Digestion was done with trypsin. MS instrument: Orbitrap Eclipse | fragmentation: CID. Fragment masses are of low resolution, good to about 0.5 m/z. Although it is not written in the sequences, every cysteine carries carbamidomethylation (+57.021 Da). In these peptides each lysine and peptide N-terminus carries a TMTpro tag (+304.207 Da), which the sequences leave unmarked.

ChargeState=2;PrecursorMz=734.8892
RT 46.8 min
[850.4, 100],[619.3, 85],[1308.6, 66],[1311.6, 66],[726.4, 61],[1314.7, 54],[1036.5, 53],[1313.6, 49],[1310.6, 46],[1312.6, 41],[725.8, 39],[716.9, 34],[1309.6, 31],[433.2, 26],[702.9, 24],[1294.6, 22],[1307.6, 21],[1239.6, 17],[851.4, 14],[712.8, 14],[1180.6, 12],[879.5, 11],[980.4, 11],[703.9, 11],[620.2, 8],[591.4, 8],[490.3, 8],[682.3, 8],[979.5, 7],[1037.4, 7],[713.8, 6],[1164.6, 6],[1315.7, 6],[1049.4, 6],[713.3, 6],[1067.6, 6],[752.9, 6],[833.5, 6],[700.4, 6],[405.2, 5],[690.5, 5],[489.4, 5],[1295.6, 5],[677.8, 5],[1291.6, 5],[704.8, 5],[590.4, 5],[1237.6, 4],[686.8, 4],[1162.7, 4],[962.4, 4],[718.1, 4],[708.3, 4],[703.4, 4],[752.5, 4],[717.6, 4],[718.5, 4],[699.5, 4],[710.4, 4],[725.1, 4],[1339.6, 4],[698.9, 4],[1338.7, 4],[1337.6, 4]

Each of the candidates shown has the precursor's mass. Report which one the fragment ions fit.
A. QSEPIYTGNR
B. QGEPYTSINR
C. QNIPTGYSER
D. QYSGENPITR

Candidate B. b and y ions with a match: 4 for A, 15 for B, 5 for C and 3 for D.

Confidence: 0.99
Assignments: {"a1+": 405.2, "b1+": 433.2, "y4+": 489.4, "b2+": 490.3, "y5+": 590.4, "a3+": 591.4, "b3+": 619.3, "b3+ iso1": 620.2, "precursor-H2O++": 725.8, "y7-NH3+": 833.5, "y7+": 850.4, "y7+ iso1": 851.4, "b5+": 879.5, "y8+": 979.5, "b6+": 980.4, "y9+": 1036.5, "y9+ iso1": 1037.4, "b7-H2O+": 1049.4, "b7+": 1067.6, "b8-H2O+": 1162.7, "b8+": 1180.6, "b9+": 1294.6, "b9+ iso1": 1295.6}